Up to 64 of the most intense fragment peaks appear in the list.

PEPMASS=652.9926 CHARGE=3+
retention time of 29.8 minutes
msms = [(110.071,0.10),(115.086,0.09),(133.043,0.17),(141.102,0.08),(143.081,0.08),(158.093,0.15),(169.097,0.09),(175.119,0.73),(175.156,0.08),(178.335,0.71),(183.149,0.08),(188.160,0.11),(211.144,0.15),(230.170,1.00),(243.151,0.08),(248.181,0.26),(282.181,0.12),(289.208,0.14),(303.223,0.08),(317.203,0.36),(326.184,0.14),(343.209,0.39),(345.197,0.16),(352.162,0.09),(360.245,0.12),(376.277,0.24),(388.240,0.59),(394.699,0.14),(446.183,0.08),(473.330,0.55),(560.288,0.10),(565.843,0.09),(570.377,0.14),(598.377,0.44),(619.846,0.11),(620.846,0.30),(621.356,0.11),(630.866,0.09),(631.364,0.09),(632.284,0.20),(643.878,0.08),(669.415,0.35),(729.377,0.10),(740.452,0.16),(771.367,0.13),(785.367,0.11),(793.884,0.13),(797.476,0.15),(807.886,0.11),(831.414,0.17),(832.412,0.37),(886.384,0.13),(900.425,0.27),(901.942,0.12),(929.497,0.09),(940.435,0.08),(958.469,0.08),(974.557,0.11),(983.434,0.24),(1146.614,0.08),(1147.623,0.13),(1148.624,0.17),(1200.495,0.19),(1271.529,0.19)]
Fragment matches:
y1 175.119
y3 343.209
y5 632.284
y6^2 394.699
y14^2 785.367
b1 317.203
b2 388.240
b4 598.377
b5 669.415
b6 740.452
b7 797.476
b13^2 807.886
y1-NH3 158.093
y3-NH3 326.184
y7-NH3 886.384
y8-NH3 983.434
y10-NH3 1200.495
y11-NH3 1271.529
a1 289.208
a2 360.245
int(AA-CO) 115.086
int(AP-CO) 141.102
int(AA) 143.081
int(AP) 169.097
int(PL-CO) 183.149
int(PL) 211.144
int(APL) 282.181
int(RC(cam)E) 446.183
immonium C(cam) 133.043
whole tag 230.170
Peptide call: (tmt)-SAPLAAGC(cam)PDRC(cam)EPAR (prob. 99%)
Mods: a TMT 6/10/11-plex tag on the N-terminus, carbamidomethylation on C8 and carbamidomethylation on C12; Precursor error: +2.6 ppm; Intensity explained: 55%; Source protein: Serine protease HTRA1 (HTRA1, Q92743); Protein positions: 30-45; Order not fixed by the main ion series: P3-L4, C8-D10, C12-E13, P14-A15

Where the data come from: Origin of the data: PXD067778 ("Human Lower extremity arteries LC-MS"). The material is from Homo sapiens. Conditions of this sample: material: lower extremity artery. Digested with trypsin. The peptide ions were fragmented by HCD; the mass spectrometer was TripleTOF 5600.